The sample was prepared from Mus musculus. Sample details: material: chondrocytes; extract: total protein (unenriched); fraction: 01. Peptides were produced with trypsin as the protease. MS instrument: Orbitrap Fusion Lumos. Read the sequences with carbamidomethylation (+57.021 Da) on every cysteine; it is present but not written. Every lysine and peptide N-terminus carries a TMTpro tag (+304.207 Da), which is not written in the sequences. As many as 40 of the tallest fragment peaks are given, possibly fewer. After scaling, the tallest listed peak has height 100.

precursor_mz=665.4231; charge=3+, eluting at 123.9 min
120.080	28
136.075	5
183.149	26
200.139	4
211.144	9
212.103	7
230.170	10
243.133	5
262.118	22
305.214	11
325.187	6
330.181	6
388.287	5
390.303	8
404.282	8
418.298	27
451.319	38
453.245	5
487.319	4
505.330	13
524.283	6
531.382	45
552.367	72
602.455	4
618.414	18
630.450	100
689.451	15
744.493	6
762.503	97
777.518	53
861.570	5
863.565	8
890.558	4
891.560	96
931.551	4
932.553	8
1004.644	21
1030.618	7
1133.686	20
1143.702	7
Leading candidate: ILVFNIEVPITK (confident)
Monoisotopic mass: 1993.2473 Da
Mass error: +0.1 ppm
Matched intensity: 83%
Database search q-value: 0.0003
Species: Mus musculus
Precursor neutral mass: 1993.247 Da
Annotated peaks:
120.08  imm F
183.15  internal-PI-CO
211.14  internal-PI
243.13  internal-IE
262.12  internal-FN
305.21  cleaved tag
390.30  a1
418.30  b1
451.32  y1
531.38  b2
552.37  y2
602.46  a3
630.45  b3
744.49  y4-H2O
762.50  y4
777.52  b4
861.57  y5
863.57  a5
891.56  b5
1004.64  b6
1133.69  b7